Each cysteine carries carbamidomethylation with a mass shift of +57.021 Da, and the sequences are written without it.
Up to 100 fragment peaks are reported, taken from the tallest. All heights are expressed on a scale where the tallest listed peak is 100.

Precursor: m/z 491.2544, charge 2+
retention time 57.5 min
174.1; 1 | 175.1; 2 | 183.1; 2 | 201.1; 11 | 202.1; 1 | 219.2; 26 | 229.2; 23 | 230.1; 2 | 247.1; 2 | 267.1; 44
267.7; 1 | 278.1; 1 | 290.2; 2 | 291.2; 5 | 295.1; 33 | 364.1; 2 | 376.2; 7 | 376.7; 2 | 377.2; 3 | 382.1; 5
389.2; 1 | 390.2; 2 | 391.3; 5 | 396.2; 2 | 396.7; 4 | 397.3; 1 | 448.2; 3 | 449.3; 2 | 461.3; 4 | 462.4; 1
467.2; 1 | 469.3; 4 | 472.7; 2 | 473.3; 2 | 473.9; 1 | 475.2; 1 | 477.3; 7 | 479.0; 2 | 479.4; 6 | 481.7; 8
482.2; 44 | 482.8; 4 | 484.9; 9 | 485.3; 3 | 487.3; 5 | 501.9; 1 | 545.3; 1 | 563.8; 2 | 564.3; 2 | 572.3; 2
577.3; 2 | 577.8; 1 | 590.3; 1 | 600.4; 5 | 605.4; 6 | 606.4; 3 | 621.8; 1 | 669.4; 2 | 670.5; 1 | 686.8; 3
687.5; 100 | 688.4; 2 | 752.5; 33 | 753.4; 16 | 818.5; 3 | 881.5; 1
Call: YMSLPVSGK
Assignment confidence: secure, 99%
Other contenders: none close
Mods: none; Formula: C44H72N10O13S; Theoretical neutral mass: 980.5001 Da; Precursor mass error: -6.0 ppm; Share of listed intensity explained: 54%; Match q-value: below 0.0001; Protein: Glutamine synthetase (AB1Y20_018970, A0AB34JR10); Order not fixed by the main ion series: P5-V6, S7-K9
Peak labels: [(291.2, "y3"), (487.3, "y5"), (600.4, "y6"), (687.5, "y7"), (818.5, "y8"), (295.1, "b2"), (382.1, "b3"), (469.3, "y5-H2O"), (669.4, "y7-H2O"), (364.1, "b3-H2O"), (477.3, "b4-H2O"), (267.1, "a2"), (564.3, "a5"), (482.2, "p-H2O++"), (670.5, "y7-H2O 13C"), (688.4, "y7 13C")]

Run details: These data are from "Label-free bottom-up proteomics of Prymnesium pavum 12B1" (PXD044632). The sample analysed here came from Prymnesium parvum. Recorded for this sample: strain: 12B1; material: lyophilized cell pellet; extract: tryptic peptides (urea/SDS lysate). Digest: trypsin. Precursors were fragmented using CID; instrument: Orbitrap Fusion. Fragment m/z values are accurate only to about 0.5.